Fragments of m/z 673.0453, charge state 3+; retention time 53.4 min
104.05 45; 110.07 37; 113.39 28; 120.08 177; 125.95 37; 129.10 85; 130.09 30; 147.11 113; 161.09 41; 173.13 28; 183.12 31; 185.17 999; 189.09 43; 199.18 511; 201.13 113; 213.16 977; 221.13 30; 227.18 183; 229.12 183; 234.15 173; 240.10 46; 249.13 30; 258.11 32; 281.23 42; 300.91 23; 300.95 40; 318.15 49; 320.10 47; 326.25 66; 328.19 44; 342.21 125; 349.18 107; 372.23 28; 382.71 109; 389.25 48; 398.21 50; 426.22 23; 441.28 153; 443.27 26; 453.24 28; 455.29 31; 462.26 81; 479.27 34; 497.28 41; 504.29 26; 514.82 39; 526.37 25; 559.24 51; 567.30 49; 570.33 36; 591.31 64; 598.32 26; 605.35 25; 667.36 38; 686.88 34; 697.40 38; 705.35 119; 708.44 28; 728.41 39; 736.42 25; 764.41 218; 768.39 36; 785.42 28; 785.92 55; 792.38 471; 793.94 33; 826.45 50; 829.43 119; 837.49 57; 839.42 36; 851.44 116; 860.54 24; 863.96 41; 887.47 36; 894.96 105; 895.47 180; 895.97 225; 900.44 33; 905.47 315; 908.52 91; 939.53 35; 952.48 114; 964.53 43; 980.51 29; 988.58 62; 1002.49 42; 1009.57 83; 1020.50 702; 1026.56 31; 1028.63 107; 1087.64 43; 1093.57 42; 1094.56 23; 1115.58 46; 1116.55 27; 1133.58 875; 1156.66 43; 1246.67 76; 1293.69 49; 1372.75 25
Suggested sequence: IIGM[Oxidation]DVTDQPALDKLMIK
Match confidence: very likely, 90%
Runners-up: nothing close
Mods: oxidation on M4; Monoisotopic mass: 2016.0635 Da; Precursor error: +25.0 ppm; Protein match: Enolase (eno, A0A1D2K5L8); Species: Brochothrix thermosphacta; Order taken from the database: G3-M4, T7-D8, P10-A11, L12-I17
What each peak is: 199.18 -> a2; 895.97 -> y16++; 227.18 -> b2; 147.11 -> y1; 1028.63 -> y9; 129.10 -> y1-H2O; 104.05 -> immonium M; 1156.66 -> y10; 863.96 -> y16-CH4SO++; 514.82 -> y9++; 667.36 -> p-NH3+++; 570.33 -> y10-NH3++; 887.47 -> y16-NH3++; 686.88 -> y12++; 793.94 -> y14++; 130.09 -> y1-NH3; 785.42 -> y14-NH3++; 736.42 -> y13++; 1372.75 -> y12; 860.54 -> y7
Probably co-isolated: VLLDLSNELDSK (2+), giving 213.16 -> b2; 234.15 -> y2; 326.25 -> b3; 349.18 -> y3; 441.28 -> b4; 705.35 -> y6; 792.38 -> y7; 905.47 -> y8; 1020.50 -> y9; 1133.58 -> y10; 1246.67 -> y11

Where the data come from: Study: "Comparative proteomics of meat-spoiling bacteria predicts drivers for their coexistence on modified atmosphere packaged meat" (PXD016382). Experimental condition: material: bacterial cells; medium: meat simulation medium; time: exponential growth phase. Enzymatic digestion was performed using trypsin. MS2 spectra: HCD, acquired on Q Exactive HF-X.